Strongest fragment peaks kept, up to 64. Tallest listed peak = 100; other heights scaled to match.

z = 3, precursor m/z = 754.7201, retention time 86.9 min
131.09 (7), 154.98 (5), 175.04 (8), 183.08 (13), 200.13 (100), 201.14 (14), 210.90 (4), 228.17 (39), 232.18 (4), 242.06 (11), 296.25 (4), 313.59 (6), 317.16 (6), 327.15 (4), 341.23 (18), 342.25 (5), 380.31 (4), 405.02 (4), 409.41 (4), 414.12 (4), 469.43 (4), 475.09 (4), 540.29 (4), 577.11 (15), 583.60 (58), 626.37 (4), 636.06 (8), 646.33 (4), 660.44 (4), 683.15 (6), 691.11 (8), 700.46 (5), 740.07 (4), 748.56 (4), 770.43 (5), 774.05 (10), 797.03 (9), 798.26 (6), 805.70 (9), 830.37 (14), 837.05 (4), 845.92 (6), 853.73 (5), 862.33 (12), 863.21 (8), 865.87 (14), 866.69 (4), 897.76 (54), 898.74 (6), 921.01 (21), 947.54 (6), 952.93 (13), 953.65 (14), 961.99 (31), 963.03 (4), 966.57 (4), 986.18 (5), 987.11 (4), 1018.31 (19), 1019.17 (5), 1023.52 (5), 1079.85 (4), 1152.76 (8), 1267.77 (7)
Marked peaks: 200.13 is a2, 897.76 is y15++, 228.17 is b2, 1018.31 is y17++, 341.23 is b3, 577.11 is y9++, 952.93 is y16-NH3++ or y16-H2O++, 862.33 is y14++, 805.70 is y13++, 1152.76 is y9, 175.04 is y1, 691.11 is y11++, 1267.77 is y10, 748.56 is y12++, 540.29 is b5, 966.57 is y8, 469.43 is b4
Assignment: NIIQALNDLDWGNKTM(ox)MIR
P(correct): 60%
Lower-ranked matches: NIIQALNDLDWGNKTMM(ox)IR (40%)
Taxon: Methylorubrum extorquens

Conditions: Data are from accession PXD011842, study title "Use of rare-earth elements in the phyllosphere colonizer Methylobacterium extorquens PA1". The sample derives from Methylorubrum extorquens PA1. Experimental condition: strain: PA1; material: bacterial cells. For digestion, trypsin was used. For these measurements the instrument was Orbitrap Fusion and fragmentation was done by HCD. The fragment scans are low resolution (about ±0.5 m/z).